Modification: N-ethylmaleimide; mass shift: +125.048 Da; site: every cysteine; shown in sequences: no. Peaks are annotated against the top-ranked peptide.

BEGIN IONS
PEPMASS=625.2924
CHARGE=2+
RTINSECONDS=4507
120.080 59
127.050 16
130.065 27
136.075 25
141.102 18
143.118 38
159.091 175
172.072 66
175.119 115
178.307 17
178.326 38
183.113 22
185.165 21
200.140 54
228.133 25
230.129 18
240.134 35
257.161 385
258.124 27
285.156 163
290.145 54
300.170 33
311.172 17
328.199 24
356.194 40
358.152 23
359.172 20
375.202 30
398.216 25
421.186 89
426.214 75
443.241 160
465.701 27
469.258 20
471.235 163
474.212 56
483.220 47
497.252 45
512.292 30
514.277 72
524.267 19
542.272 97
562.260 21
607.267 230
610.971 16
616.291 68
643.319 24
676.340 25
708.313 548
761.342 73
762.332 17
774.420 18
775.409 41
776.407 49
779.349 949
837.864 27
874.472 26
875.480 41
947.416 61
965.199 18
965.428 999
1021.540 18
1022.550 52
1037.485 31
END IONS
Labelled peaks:
* 175.119 = y1
* 290.145 = y2
* 421.186 = y3
* 607.267 = y4
* 708.313 = y5
* 779.349 = y6
* 965.428 = y7
* 483.220 = y7^2+
* 172.072 = b3
* 285.156 = b4
* 471.235 = b5
* 542.272 = b6
* 643.319 = b7
* 761.342 = y6-18
* 947.416 = y7-18
* 474.212 = y7-18^2+
* 257.161 = a4
* 443.241 = a5
* 514.277 = a6
* 616.291 = p-18^2+
* 228.133 = GGL internal
* 230.129 = WA-28 internal
* 258.124 = WA internal
* 300.170 = LW internal
* 359.172 = WAT internal
* 159.091 = imm W
Top candidate: GGGLWATWMDR [0.99]
Precursor error: -0.6 ppm | Cleavages seen: 8 of 10 | Observed mass: 1248.570 Da | Cleavage: one end was not made by the enzyme | Order not fixed by the main ion series: none

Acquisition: Species in the dataset: Yarrowia lipolytica and Rhodotorula toruloides. The sample: strain: IFO0880; material: cells; method: label-free data-dependent acquisition, Orbitrap Fusion Lumos. The proteins underwent trypsin digestion. These are HCD spectra.